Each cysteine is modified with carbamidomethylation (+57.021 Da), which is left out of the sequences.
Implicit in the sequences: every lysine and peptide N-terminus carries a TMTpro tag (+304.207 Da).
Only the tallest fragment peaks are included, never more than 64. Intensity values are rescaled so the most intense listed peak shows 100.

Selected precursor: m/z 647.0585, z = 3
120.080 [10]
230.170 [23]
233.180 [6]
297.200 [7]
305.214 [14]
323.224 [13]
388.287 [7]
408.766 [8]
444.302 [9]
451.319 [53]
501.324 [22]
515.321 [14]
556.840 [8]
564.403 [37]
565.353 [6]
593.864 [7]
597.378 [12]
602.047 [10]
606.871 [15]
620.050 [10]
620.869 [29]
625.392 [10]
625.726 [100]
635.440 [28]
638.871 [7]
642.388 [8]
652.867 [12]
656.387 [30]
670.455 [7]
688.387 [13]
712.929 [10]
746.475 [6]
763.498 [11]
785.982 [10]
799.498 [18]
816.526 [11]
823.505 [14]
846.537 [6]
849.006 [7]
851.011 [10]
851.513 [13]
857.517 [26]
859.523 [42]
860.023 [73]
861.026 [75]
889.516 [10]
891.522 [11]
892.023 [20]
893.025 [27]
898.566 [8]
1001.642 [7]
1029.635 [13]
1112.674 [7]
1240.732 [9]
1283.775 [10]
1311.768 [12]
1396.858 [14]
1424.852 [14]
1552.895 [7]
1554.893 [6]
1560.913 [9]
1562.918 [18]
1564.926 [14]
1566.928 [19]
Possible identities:
* LRLEVNM(ox)QALK, 99%
Modified residues: oxidation on M7
Formula: C73[13C]14H153N19[15N]4O23S
Precursor mass error: -2.3 ppm
Matched intensity: 37%
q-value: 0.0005
Precursor neutral mass: 1938.154 Da
Fragment assignments: tag ion = 305.214; b4^2 = 408.766; y1 = 451.319; b6^2 = 515.321; y2 = 564.403; parent-64^3 = 625.726; y3 = 635.440; b8^2 = 652.867; b3-17 = 670.455; b9^2 = 688.387; y4-17 = 746.475; y4 = 763.498; b4-17 = 799.498; b4 = 816.526; y5-64 = 846.537; b5-17 = 898.566; a6 = 1001.642; b6 = 1029.635; b7-64 = 1112.674; b8-64 = 1240.732; b9-64 = 1311.768; b10-64 = 1424.852

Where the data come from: The sample derives from Homo sapiens. Protein cleavage by trypsin. Acquisition details: instrument Orbitrap Exploris 480, fragmentation HCD.